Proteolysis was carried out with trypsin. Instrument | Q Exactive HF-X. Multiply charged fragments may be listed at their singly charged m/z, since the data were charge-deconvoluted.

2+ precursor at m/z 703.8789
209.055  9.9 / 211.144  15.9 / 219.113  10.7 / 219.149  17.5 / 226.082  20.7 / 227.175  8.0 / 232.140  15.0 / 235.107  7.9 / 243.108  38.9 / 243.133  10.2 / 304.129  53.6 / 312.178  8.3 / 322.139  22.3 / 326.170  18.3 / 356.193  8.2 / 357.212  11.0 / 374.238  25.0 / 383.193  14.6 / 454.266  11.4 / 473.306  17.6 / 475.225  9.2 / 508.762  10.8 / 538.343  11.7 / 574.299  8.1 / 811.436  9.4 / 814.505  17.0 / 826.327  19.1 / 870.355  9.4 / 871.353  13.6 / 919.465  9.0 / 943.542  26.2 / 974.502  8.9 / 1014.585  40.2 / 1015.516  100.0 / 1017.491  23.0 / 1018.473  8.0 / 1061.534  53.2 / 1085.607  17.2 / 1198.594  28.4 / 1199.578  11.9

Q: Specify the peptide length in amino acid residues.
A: The peptide is 13 residues long.

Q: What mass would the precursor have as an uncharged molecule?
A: 1405.743 Da, the result of (m/z minus 1.00728) times 2.

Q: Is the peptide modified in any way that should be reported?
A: The answer is no.

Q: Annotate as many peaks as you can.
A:
m/z 374.24: y3 +NLK
m/z 473.31: y4 +V
m/z 814.51: y7 +DLL
m/z 943.54: y8 +E
m/z 1014.59: y9 +A
m/z 1085.61: y10 +A
m/z 322.14: b3 +SSF
m/z 357.21: y3-NH3
m/z 304.13: b3-H2O
m/z 219.11: FA internal
m/z 227.18: LL internal
m/z 235.11: SF internal

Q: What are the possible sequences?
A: SSFAAEDLLVNLK (high)